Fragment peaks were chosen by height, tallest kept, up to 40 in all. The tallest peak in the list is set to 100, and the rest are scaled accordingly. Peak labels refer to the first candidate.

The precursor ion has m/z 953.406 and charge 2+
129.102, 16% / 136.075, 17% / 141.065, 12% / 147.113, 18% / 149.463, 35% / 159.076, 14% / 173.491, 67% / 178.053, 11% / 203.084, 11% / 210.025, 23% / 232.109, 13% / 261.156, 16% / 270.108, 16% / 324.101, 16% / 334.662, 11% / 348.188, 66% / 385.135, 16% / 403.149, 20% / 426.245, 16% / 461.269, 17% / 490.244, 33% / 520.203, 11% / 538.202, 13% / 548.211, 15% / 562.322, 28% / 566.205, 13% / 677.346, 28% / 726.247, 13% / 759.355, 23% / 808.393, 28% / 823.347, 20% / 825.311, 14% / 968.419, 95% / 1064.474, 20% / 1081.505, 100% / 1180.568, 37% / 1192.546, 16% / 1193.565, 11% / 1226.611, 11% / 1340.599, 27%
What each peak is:
| m/z | ion |
|---|---|
| 129.102 | y(1)-H2O+ |
| 136.075 | imm Y |
| 141.065 | b(2)-H2O+ |
| 147.113 | y(1)+ |
| 159.076 | b(2)+ |
| 261.156 | y(2)+ |
| 270.108 | b(3)-H2O+ |
| 324.101 | internal YC[Carbamidomethyl] |
| 348.188 | y(3)+ |
| 385.135 | b(4)-H2O+ |
| 403.149 | b(4)+ |
| 461.269 | y(4)+ |
| 562.322 | y(5)+ |
| 566.205 | b(5)+ |
| 677.346 | y(6)+ |
| 726.247 | b(6)+ |
| 808.393 | y(7)+ |
| 825.311 | b(7)+ |
| 968.419 | y(8)+ |
| 1064.474 | y(9)-NH3+ |
| 1081.505 | y(9)+ |
| 1180.568 | y(10)+ |
| 1340.599 | y(11)+ |
Top hit: GTEDYC[Carbamidomethyl]VIC[Carbamidomethyl]MDTISNK (confidence 99%)
Mods: carbamidomethylation on C6 and carbamidomethylation on C9; Chemical formula: C77H124N20O30S3; Calculated mass: 1904.7954 Da; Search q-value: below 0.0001; Protein match: E3 ubiquitin-protein ligase DTX3L (Dtx3l, Q3UIR3); Residues: 564-579; Protein's organism: Mus musculus; Precursor neutral mass: 1904.797 Da; Order not fixed by the main ion series: G1-T2, E3-D4

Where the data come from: The specimen is from Mus musculus. Digested with trypsin. Spectra from Orbitrap Fusion Lumos, fragmentation method HCD.